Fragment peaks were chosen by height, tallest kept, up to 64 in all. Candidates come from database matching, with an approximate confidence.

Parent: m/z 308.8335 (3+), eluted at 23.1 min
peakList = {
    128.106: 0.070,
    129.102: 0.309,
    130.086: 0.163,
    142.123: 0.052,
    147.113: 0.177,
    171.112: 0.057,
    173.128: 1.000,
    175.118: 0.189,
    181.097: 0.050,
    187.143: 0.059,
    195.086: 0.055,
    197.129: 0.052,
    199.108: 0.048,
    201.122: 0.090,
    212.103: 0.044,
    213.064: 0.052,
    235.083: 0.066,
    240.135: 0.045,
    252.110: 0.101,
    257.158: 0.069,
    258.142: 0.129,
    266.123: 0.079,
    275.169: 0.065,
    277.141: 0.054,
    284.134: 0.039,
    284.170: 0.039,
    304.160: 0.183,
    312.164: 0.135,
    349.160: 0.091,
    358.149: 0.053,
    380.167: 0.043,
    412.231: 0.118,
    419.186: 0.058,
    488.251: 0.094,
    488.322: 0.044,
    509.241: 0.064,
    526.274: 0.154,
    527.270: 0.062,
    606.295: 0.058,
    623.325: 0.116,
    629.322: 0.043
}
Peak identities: 129.102 (y1-H2O); 130.086 (y1-NH3); 147.113 (y1); 171.112 (int. TP-CO); 173.128 (a2); 181.097 (int. TP-H2O); 199.108 (int. TP); 201.122 (b2); 212.103 (int. PN); 252.110 (int. NH); 257.158 (y2-H2O); 258.142 (y2-NH3); 266.123 (int. HQ); 275.169 (y2); 312.164 (y5++); 349.160 (int. PNH); 380.167 (int. NHQ); 412.231 (y3); 509.241 (y4-NH3); 526.274 (y4); 606.295 (y5-NH3); 623.325 (y5)
Candidate: SLTPNHQK (0.99)
Formula: C39H65N13O13 | Error: -4.1 ppm | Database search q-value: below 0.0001 | Source protein: Caveolae-associated protein 2 (Cavin2, Q66H98) | Location: 273-280 | Measured neutral mass: 923.479 Da | Residues whose order the peaks leave open: S1-L2

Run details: Sampled organism(s): Rattus norvegicus. Proteolysis was carried out with trypsin. Mass spectrometer used: Q Exactive.